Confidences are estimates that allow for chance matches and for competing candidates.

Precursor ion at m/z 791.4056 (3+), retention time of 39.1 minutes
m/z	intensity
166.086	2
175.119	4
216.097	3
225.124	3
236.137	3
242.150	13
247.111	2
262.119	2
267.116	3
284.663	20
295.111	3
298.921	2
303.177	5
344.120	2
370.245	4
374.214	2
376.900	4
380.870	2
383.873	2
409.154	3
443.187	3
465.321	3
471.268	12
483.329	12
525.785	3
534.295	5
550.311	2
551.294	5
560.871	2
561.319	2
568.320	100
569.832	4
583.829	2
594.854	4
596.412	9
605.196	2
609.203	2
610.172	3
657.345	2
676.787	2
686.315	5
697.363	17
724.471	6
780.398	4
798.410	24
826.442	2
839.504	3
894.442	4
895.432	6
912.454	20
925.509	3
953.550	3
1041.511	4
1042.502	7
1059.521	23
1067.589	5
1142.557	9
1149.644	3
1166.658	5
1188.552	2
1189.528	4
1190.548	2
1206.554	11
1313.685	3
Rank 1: LQKLLQDNNVM(+15.99)FNTEPPAGAR [99%]
Formula: C102H166N30O33S; Theoretical neutral mass: 2371.1954 Da; Share of listed intensity explained: 88%; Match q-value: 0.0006; From protein: E3 ubiquitin-protein ligase RNF31 (RNF31, Q96EP0); Protein positions: 942-962; Species: Homo sapiens; Order not fixed by the main ion series: L1-Q2, G19-A20
Peak assignments:
y6 568.32
y8 798.41
y10 1059.52
y9 912.45
y6²⁺ 284.66
y7 697.36
b2 242.15
y5 471.27
b4 483.33
y11 1206.55
b5 596.41
y11-CH4SO 1142.56
y10-NH3 1042.50
y9-NH3 895.43
b6 724.47
b10 1166.66
y6-NH3 551.29
b9²⁺ 534.30
b9 1067.59
y3 303.18
b3 370.25
y9-H2O 894.44
y10-H2O 1041.51
y11-NH3 1189.53
y8-H2O 780.40
y1 175.12
int. M(+15.99)F-CO 267.12
b4-H2O 465.32
b2-NH3 225.12
int. M(+15.99)FN 409.15
b11 1313.69
b7 839.50
int. DNNV 443.19
int. NT 216.10
y5²⁺ 236.14
b9-NH3²⁺ 525.79
int. M(+15.99)F 295.11
int. DNN 344.12
y4 374.21
b10²⁺ 583.83
int. FN 262.12
b11²⁺ 657.35
y11-H2O 1188.55
int. VM(+15.99) 247.11

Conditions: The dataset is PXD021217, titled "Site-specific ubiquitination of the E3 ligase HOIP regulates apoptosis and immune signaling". Organism of origin: Homo sapiens. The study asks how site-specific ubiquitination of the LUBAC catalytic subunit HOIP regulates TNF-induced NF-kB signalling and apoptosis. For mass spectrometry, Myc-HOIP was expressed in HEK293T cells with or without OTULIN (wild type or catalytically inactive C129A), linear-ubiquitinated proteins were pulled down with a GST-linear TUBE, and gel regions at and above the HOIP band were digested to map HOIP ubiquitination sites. Recorded for this sample: strain: HEK293T; material: cells; extract: GST-linear TUBE pulldown, in-gel tryptic digest. For digestion, trypsin was used. These are HCD spectra acquired on Q Exactive.